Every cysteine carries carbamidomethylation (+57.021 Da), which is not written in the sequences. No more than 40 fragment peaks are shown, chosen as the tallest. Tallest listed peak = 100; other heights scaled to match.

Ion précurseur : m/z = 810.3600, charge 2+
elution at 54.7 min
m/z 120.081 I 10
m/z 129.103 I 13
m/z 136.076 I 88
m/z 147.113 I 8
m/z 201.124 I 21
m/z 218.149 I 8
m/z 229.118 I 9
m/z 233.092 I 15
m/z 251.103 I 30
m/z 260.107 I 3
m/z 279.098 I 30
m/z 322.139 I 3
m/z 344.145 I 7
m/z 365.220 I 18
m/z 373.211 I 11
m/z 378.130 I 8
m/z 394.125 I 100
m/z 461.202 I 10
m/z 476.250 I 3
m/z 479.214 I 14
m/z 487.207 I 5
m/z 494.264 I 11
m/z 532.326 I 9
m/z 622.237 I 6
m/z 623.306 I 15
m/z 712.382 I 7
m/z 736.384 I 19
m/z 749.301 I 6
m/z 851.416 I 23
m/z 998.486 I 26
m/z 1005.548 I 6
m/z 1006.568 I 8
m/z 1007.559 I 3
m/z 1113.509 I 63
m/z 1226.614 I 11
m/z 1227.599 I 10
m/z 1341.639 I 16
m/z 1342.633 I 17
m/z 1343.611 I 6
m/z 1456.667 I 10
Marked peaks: 147.113 is y1, 218.149 is y2, 365.220 is y3, 494.264 is y4, 623.306 is y5, 736.384 is y6, 851.416 is y7, 998.486 is y8, 1113.509 is y9, 1226.614 is y10, 1341.639 is y11, 1456.667 is y12, 279.098 is b2, 394.125 is b3, 622.237 is b5, 129.103 is y1-H2O, 201.124 is y2-NH3, 476.250 is y4-H2O, 251.103 is a2, 229.118 is int. DI, 344.145 is int. DDI, 378.130 is int. DFD, 487.207 is int. DIEE, 120.081 is Imm-F, 136.076 is Imm-Y, 1342.633 is y11 isotope
Peptide: YDDIDFDIEEFAK
Est. probability: 0.99
Alternative assignments: none in contention
Modified residues: none; Formula: C74H102N14O27; Calculated monoisotopic mass: 1618.7039 Da; Mass error: +1.0 ppm; From protein: Cytosolic non-specific dipeptidase (CNDP2, Q96KP4); Measured neutral mass: 1618.705 Da; Stretches of unproven order: none

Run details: The specimen is from Homo sapiens. Frag. method: HCD.